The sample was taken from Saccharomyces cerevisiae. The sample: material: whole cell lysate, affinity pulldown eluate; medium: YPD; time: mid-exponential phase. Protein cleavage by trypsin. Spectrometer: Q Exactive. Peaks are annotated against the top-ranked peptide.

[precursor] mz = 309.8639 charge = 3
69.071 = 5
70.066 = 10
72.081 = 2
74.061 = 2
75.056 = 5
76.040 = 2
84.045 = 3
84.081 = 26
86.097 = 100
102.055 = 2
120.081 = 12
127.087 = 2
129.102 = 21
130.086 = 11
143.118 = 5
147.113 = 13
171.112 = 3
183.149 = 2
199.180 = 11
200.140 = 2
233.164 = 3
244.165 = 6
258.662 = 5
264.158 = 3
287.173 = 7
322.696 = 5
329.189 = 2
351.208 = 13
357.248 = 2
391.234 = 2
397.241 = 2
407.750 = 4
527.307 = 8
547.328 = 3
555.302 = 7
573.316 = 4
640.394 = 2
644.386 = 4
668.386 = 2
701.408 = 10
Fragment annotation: y(1) = 147.113, y(1)++ = 74.061, y(3) = 391.234, y(4) = 547.328, y(5) = 644.386, y(5)++ = 322.696, y(6) = 701.408, y(6)++ = 351.208, y(7)++ = 407.750, y(1)-H2O = 129.102, y(1)-NH3 = 130.086, a(2) = 199.180, internal LG-CO = 143.118, internal LG = 171.112, imm P = 70.066, imm K-NH3 = 84.081, imm L/I = 86.097, imm F = 120.081
Proposed sequence: LLGPRPFK (0.99)
Chemical formula: C45H74N12O9 | Backbone bonds with an ion: 6 of 7 | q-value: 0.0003 | Source protein: Mitochondrial inner membrane m-AAA protease component YTA10 (AFG3, P39925) | Location: 728-735 | Precursor neutral mass: 926.570 Da | Order not shown by the fragments: P6-F7